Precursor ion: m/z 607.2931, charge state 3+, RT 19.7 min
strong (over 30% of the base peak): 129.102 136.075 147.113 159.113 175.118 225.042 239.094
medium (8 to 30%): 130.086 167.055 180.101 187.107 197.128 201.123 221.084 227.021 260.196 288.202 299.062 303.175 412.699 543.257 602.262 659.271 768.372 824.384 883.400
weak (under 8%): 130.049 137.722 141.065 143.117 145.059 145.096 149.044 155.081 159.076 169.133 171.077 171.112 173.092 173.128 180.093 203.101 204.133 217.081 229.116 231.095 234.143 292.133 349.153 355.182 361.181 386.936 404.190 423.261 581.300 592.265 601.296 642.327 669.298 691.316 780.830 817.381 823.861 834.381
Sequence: SVKHEQDLDC[Carbamidomethyl]GGAYIK
Confidence: 99%
Modifications: carbamidomethylation on C10; Error: +0.2 ppm; Share of listed intensity explained: 46%; Measured neutral mass: 1818.857 Da
Annotation:
m/z 129.102: y1-H2O
m/z 130.086: y1-NH3
m/z 136.075: imm(Y)
m/z 147.113: y1
m/z 159.113: a2
m/z 187.107: b2
m/z 260.196: y2
m/z 355.182: b6^2
m/z 404.190: b7-NH3^2
m/z 412.699: b7^2
m/z 423.261: y3
m/z 581.300: b5
m/z 601.296: prec-H2O^3
m/z 768.372: y7
m/z 780.830: b14^2
m/z 817.381: y14^2
m/z 824.384: b7
m/z 883.400: y8

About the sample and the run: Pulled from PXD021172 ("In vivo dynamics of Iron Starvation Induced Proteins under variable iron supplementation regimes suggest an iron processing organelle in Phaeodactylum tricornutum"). Taxonomy: Phaeodactylum tricornutum. Experimental condition: material: cells. Cleaved with trypsin. Measurements were performed with Q Exactive Plus as the instrument.